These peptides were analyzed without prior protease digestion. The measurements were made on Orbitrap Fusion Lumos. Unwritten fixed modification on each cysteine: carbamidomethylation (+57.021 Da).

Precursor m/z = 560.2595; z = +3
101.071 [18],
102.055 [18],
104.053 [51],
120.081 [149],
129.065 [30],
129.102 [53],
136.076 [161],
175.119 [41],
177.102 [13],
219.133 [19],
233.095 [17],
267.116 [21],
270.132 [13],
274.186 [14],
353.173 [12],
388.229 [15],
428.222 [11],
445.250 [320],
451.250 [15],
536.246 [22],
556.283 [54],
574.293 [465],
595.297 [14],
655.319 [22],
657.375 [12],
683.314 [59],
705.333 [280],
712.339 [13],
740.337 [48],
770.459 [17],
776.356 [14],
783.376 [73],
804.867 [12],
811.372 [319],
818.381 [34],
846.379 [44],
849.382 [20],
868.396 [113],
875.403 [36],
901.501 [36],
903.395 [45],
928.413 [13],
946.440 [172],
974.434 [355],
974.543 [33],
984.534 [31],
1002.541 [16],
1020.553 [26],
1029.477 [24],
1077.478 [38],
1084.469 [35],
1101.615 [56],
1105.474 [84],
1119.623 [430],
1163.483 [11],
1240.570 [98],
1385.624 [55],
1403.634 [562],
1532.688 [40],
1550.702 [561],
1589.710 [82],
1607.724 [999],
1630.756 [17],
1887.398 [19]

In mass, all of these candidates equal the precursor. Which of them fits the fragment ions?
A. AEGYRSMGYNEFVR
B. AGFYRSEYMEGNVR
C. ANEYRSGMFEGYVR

B, AGFYRSEYMEGNVR. b and y ions with a match: 3 for A, 18 for B and 4 for C.

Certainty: 0.99
Fragment assignments: 101.071 is a2 | 102.055 is imm(E) | 104.053 is imm(M) | 120.081 is imm(F) | 129.065 is b2 | 136.076 is imm(Y) | 175.119 is y1 | 274.186 is y2 | 353.173 is y6^2 | 388.229 is y3 | 428.222 is y4-NH3 | 445.250 is y4 | 536.246 is int(YRSE) | 556.283 is y5-H2O | 574.293 is y5 | 595.297 is b5 | 705.333 is y6 | 783.376 is a7 | 811.372 is b7 | 868.396 is y7 | 946.440 is a8 | 974.434 is b8 | 1077.478 is a9 | 1084.469 is y9 | 1105.474 is b9 | 1240.570 is y10 | 1385.624 is y11-H2O | 1403.634 is y11 | 1532.688 is y12-H2O | 1550.702 is y12 | 1589.710 is y13-H2O | 1607.724 is y13